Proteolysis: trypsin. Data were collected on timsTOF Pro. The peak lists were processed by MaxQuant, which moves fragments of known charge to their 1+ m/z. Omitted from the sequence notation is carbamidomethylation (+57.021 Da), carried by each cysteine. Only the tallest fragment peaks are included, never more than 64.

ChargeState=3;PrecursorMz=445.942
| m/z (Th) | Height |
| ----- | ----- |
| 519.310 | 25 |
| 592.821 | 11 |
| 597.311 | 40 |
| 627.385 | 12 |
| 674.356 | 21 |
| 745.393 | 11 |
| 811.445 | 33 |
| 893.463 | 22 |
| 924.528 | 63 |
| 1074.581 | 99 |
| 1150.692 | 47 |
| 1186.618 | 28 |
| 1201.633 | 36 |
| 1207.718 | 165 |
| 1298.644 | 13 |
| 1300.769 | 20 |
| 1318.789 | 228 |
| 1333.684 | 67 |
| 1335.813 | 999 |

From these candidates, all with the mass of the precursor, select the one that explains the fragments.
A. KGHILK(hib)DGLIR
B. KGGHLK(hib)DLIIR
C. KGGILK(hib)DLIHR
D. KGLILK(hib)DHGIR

D - KGLILK(hib)DHGIR. Matched b and y ions: 2 for A, 2 for B, 2 for C and 6 for D.

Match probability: 90%
Peak labels: y8²⁺ = 519.310 | y5 = 597.311 | y6 = 811.445 | y7 = 924.528 | y9 = 1150.692 | y10 = 1207.718 | prec = 1335.813